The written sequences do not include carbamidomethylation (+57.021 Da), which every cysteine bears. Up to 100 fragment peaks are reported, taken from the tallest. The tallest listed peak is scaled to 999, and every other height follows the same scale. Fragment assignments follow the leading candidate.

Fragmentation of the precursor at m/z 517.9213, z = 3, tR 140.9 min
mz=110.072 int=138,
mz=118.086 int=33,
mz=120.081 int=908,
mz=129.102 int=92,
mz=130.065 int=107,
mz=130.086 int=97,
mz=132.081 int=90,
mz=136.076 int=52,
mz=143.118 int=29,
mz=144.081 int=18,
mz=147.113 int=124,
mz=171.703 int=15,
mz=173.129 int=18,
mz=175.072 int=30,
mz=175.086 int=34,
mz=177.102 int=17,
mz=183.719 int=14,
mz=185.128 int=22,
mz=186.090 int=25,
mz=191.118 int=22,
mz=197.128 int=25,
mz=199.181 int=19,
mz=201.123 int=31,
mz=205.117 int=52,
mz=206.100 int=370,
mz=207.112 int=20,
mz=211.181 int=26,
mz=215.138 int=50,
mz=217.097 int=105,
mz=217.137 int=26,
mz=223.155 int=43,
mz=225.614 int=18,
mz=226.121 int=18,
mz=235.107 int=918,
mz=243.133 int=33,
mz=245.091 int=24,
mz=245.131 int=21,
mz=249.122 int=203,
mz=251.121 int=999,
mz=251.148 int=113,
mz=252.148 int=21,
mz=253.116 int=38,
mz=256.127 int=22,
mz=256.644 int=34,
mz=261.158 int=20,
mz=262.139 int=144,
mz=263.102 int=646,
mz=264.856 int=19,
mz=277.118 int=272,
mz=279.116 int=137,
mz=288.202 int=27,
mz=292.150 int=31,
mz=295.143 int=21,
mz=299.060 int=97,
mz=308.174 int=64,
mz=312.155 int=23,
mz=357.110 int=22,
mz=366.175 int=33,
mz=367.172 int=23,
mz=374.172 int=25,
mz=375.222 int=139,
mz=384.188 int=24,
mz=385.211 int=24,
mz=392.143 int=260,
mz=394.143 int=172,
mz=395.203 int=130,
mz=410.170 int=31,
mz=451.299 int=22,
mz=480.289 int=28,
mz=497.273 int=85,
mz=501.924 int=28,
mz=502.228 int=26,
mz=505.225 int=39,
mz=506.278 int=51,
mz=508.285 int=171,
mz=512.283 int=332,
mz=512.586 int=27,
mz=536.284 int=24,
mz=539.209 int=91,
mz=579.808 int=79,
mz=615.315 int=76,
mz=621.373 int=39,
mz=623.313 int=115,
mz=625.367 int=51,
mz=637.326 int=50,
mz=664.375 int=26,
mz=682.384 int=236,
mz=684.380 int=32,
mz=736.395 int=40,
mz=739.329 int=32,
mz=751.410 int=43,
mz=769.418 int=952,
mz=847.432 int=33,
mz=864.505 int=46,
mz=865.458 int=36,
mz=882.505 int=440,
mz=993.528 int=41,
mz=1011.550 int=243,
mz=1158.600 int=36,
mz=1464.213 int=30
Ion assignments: 251.12 is a2 | 769.42 is y7 | 235.11 is int. FD-CO | 120.08 is imm F | 263.10 is int. FD | 882.51 is y8 | 512.28 is y4 | 277.12 is int. FE | 392.14 is int. DFE | 1011.55 is y9 | 682.38 is y6 | 249.12 is int. FE-CO | 394.14 is b3 | 262.14 is y2 | 375.22 is y3 | 110.07 is imm H | 279.12 is b2 | 395.20 is int. SGIH | 147.11 is y1 | 251.15 is int. IH | 130.09 is y1-NH3 | 129.10 is y1-H2O | 539.21 is int. FDFE | 497.27 is y9-H2O++ | 579.81 is y10++ | 308.17 is int. GIH | 625.37 is y5 | 506.28 is y9++ | 215.14 is int. EI-CO | 637.33 is y11++ | 864.51 is y8-H2O | 751.41 is y7-H2O | 223.16 is int. IH-CO | 993.53 is y9-H2O | 505.23 is int. DFEI | 1158.60 is y10 | 256.64 is y4++ | 366.18 is int. HLD | 243.13 is int. EI | 410.17 is int. FDF | 201.12 is int. IS | 664.38 is y6-H2O | 385.21 is y7++ | 173.13 is int. IS-CO
Matches:
#1 MFDFEISGIHLDK, probability 0.99
Formula: C71H106N16O21S; Bond coverage: 11 of 12; Protein match: Mitochondrial intermediate peptidase (MIPEP, Q99797); Position in protein: 187-199; Stretches of unproven order: M1-F2

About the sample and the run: Material from Homo sapiens was analysed. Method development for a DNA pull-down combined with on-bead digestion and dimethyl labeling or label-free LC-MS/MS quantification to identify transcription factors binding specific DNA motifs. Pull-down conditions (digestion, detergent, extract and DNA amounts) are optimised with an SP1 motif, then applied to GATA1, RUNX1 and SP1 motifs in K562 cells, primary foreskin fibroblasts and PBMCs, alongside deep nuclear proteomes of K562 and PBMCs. Sample conditions: strain: K562; treatment: none (nuclear proteome); extract: nuclear extract, FASP digest; method: label-free, SAX fractionation; fraction: SAX pH 3. Acquired with HCD fragmentation.